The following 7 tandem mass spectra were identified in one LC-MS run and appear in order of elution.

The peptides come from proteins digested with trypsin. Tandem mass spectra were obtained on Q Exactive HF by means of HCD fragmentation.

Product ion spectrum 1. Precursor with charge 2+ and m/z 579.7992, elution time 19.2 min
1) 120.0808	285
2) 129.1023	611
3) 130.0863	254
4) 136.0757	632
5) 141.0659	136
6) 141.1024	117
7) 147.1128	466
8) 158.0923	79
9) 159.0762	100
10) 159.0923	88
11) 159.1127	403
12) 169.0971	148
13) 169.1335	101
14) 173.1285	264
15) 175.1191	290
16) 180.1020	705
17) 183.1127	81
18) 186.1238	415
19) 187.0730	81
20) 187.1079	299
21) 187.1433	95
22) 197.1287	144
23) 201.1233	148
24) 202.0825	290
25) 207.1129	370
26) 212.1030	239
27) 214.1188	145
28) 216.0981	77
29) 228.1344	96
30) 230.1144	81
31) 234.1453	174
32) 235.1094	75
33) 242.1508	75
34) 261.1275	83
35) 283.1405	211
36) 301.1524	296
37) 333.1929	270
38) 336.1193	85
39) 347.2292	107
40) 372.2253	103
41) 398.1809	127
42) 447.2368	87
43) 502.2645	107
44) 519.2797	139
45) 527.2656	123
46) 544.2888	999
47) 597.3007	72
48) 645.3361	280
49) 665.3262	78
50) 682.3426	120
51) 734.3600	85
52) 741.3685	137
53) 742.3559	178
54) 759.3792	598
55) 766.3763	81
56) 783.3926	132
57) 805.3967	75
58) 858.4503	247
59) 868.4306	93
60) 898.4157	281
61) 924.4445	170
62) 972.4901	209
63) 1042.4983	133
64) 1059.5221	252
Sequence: VSNVNTPNWK
Probability correct: 99%
Mass error: +0.8 ppm
Intensity explained: 57%
Backbone bonds with an ion: 9 of 9
Order taken from the database: none
Fragment matches:
129.1023,y1-H2O
130.0863,y1-NH3
147.1128,y1
159.0923,imm W
159.1127,a2
169.0971,b2-H2O
186.1238,NV-CO internal
187.1079,b2
202.0825,SN internal
212.1030,PN internal
214.1188,NV internal
216.0981,NT internal
283.1405,b3-H2O
301.1524,b3
333.1929,y2
398.1809,PNW internal
447.2368,y3
527.2656,y4-NH3
544.2888,y4
597.3007,b6-H2O
645.3361,y5
741.3685,y6-H2O
742.3559,y6-NH3
759.3792,y6
858.4503,y7
972.4901,y8
1042.4983,y9-NH3
1059.5221,y9

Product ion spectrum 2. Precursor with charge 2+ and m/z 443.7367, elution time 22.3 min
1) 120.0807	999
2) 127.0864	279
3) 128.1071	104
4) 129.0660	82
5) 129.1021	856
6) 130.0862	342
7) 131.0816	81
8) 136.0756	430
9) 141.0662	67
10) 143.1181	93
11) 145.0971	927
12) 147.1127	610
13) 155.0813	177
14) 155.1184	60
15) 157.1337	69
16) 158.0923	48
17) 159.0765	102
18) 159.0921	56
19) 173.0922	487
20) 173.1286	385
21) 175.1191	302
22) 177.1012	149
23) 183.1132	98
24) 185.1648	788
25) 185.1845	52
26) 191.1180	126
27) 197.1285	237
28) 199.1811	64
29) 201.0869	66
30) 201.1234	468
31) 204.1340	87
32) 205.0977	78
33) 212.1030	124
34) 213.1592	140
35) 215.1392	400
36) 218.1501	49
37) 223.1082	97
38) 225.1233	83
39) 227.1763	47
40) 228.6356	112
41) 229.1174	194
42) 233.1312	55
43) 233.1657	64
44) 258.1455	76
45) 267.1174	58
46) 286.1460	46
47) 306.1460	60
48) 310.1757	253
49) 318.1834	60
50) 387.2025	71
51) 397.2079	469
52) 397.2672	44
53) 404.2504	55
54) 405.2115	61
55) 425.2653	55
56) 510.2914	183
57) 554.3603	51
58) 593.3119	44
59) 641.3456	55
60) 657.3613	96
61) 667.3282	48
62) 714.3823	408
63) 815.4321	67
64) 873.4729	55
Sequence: ATGFISYK
Probability correct: 99%
Mass error: -0.9 ppm
Intensity explained: 65%
Backbone bonds with an ion: 7 of 7
Order taken from the database: none
Fragment matches:
120.0807,imm F
129.1021,y1-H2O
130.0862,y1-NH3
131.0816,TG-CO internal
136.0756,imm Y
141.0662,TG-H2O internal
145.0971,a2
147.1127,y1
155.0813,b2-H2O
159.0765,TG internal
173.0922,b2
173.1286,IS-CO internal
177.1012,GF-CO internal
183.1132,IS-H2O internal
201.1234,IS internal
205.0977,GF internal
212.1030,b3-H2O
306.1460,TGF internal
310.1757,y2
318.1834,GFI internal
397.2079,y3
405.2115,GFIS internal
510.2914,y4
657.3613,y5
714.3823,y6
815.4321,y7

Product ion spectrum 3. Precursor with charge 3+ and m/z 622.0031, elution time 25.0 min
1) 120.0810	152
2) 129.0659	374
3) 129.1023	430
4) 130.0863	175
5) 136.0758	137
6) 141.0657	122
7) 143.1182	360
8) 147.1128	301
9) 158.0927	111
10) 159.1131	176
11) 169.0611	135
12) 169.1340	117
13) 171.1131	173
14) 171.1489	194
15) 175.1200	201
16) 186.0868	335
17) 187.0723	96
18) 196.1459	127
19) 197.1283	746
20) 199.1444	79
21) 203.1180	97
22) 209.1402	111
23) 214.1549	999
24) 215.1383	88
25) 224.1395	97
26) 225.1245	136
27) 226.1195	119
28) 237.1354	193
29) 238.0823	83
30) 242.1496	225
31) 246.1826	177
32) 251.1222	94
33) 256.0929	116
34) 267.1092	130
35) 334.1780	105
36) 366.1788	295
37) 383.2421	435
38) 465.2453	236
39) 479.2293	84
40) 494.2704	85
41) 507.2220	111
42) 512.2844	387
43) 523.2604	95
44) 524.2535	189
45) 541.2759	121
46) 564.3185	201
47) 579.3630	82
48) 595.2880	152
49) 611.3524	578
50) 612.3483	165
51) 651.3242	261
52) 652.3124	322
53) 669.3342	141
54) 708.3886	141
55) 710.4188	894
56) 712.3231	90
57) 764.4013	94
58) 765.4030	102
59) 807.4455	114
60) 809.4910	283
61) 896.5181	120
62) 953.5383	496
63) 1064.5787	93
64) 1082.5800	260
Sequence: QIANNAGLEGSVVVEHVK
Probability correct: 99%
Mass error: +1.3 ppm
Intensity explained: 75%
Backbone bonds with an ion: 13 of 17
Order taken from the database: Q1-I2, A3-N5, A6-G7
Fragment matches:
129.0659,AG internal
129.1023,y1-H2O
130.0863,y1-NH3
143.1182,GL-CO internal
147.1128,y1
158.0927,AN-CO internal
169.0611,EG-H2O internal
171.1131,GL internal
171.1489,VV-CO internal
186.0868,AN internal
187.0723,EG internal
199.1444,VV internal
209.1402,HV-CO internal
214.1549,a2
224.1395,b2-H2O
225.1245,b2-NH3
237.1354,HV internal
242.1496,b2
246.1826,y2
267.1092,EH internal
366.1788,VEH internal
383.2421,y3
465.2453,VVEH internal
494.2704,y4-H2O
512.2844,y4
523.2604,b5-H2O
524.2535,b5-NH3
541.2759,b5
595.2880,b6-NH3
611.3524,y5
651.3242,b7-H2O
652.3124,b7-NH3
669.3342,b7
710.4188,y6
764.4013,b8-H2O
765.4030,b8-NH3
809.4910,y7
896.5181,y8
953.5383,y9
1064.5787,y10-H2O
1082.5800,y10

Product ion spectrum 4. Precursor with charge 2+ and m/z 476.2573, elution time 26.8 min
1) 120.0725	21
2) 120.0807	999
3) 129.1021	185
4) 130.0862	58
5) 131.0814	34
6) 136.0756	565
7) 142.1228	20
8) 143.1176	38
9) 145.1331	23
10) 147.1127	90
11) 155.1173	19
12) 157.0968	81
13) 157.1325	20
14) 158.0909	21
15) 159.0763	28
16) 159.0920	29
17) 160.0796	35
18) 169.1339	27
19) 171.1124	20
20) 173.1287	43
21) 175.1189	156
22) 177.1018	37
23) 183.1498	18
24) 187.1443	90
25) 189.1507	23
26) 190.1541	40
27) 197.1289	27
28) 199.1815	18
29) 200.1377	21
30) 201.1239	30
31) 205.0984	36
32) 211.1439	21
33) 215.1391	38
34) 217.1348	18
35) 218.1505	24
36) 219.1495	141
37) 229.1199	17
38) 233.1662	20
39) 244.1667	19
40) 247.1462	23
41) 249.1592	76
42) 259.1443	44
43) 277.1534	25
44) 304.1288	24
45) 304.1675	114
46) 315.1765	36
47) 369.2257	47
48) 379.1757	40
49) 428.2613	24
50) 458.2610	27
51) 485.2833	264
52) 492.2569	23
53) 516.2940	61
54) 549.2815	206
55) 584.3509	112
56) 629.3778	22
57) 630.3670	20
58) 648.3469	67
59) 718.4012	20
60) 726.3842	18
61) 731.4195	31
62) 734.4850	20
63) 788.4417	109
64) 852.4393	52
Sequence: VGFVGLGM(+15.99)R
Probability correct: 99%
Mass error: -0.8 ppm
Intensity explained: 61%
Backbone bonds with an ion: 8 of 8
Order taken from the database: none
Fragment matches:
120.0807,imm F
129.1021,a2
143.1176,GL-CO internal
157.0968,b2
158.0909,y1-NH3
171.1124,GL internal
175.1189,y1
177.1018,GF-CO internal
205.0984,GF internal
219.1495,FV-CO internal
247.1462,FV internal
304.1675,b3
315.1765,y3-CH4SO
379.1757,y3
428.2613,y4-CH4SO
485.2833,y5-CH4SO
492.2569,y4
549.2815,y5
584.3509,y6-CH4SO
630.3670,b7
648.3469,y6
731.4195,y7-CH4SO
788.4417,y8-CH4SO
852.4393,y8

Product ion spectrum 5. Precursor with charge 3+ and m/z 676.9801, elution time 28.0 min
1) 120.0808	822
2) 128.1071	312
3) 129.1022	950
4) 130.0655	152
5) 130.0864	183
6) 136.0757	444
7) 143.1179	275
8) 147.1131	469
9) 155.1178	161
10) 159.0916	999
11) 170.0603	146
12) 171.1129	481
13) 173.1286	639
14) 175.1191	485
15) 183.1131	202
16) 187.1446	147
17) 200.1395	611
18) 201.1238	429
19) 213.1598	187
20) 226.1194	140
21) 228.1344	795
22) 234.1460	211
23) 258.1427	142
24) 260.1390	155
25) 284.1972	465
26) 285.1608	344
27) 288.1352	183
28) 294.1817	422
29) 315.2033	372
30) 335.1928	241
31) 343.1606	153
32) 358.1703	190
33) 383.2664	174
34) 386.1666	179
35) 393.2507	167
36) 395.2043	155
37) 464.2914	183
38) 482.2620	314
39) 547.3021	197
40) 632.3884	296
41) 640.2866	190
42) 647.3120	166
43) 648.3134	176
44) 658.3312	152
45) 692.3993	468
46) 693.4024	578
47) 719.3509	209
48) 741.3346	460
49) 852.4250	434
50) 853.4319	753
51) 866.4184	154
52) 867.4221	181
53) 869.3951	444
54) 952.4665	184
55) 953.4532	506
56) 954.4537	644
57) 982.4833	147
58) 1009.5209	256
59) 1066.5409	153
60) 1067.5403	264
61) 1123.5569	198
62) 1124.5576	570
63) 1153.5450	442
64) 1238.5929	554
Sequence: VTWMDDKGNIQTNMGYR
Probability correct: 99%
Mass error: -0.4 ppm
Intensity explained: 23%
Backbone bonds with an ion: 8 of 16
Order taken from the database: V1-T2, W3-K7, G8-N9, N13-M14, G15-Y16
Fragment matches:
136.0757,imm Y
159.0916,imm W
173.1286,a2
175.1191,y1
183.1131,b2-H2O
201.1238,b2
395.2043,y3
640.2866,y5
741.3346,y6
869.3951,y7
982.4833,y8
1153.5450,y10

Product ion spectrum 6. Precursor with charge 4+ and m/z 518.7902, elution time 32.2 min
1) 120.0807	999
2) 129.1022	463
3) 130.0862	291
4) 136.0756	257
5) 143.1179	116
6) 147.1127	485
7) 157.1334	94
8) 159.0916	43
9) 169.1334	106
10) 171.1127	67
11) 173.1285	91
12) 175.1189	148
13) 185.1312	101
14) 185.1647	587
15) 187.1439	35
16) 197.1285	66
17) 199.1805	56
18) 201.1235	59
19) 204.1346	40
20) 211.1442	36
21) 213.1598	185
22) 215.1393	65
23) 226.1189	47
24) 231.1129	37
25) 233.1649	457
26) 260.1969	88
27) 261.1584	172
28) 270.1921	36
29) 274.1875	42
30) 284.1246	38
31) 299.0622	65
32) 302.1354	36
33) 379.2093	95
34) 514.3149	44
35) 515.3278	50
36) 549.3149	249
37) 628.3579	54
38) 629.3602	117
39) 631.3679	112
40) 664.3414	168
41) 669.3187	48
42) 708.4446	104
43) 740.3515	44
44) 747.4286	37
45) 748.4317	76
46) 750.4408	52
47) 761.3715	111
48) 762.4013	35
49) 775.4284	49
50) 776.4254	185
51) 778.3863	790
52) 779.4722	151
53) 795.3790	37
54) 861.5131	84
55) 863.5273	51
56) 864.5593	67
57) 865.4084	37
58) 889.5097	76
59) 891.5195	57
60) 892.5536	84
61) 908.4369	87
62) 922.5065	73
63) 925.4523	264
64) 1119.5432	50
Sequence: LVLVDSVVKHELASSAYNK
Probability correct: 90%
Mass error: +0.2 ppm
Intensity explained: 30%
Backbone bonds with an ion: 6 of 18
Order taken from the database: L1-V2, L3-K9, H10-L12, S14-Y17
Fragment matches:
129.1022,y1-H2O
130.0862,y1-NH3
136.0756,imm Y
147.1127,y1
185.1647,a2
213.1598,b2
261.1584,y2
284.1246,VDS-H2O internal
302.1354,VDS internal
669.3187,y6
740.3515,y7
1119.5432,y10
Likely co-fragmented peptide: LFNDGLGFR/2 at m/z 519.77, with y1 175.1189, y3 379.2093, y5 549.3149, y6 664.3414, y7 778.3863, y8 925.4523

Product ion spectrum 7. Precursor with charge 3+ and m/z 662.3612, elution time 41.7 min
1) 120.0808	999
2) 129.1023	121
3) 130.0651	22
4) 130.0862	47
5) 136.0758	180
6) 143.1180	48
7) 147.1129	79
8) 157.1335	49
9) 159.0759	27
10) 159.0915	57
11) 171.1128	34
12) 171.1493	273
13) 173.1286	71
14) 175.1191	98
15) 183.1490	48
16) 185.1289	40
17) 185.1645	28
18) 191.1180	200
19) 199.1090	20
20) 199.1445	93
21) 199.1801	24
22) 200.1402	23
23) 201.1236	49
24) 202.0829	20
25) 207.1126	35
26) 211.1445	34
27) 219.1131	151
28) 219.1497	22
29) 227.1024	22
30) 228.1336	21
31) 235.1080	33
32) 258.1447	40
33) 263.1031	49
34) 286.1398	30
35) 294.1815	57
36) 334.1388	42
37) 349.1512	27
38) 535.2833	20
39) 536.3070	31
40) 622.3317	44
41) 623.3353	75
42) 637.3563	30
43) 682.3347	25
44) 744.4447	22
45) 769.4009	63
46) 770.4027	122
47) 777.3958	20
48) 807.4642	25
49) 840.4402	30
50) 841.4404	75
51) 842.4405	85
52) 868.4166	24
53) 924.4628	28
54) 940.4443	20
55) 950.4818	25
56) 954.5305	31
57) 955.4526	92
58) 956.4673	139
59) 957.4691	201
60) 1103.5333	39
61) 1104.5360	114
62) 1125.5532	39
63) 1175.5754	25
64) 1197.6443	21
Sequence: VVFSNLQDKFAVTELFK
Probability correct: 99%
Mass error: -2.6 ppm
Intensity explained: 39%
Backbone bonds with an ion: 8 of 16
Order taken from the database: F3-Q7, D8-K9, A11-V12, E14-L15
Fragment matches:
120.0808,imm F
129.1023,y1-H2O
130.0862,y1-NH3
147.1129,y1
171.1493,a2
199.1445,b2
294.1815,y2
349.1512,FSN internal
536.3070,y4
637.3563,y5
807.4642,y7
954.5305,y8
1197.6443,y10
Likely co-fragmented peptide: SLGLSWFQTMR/2 at m/z 663.34, with y1 175.1191, b2 201.1236, b3 258.1447, y5 682.3347, y6 868.4166, y7 955.4526, y9 1125.5532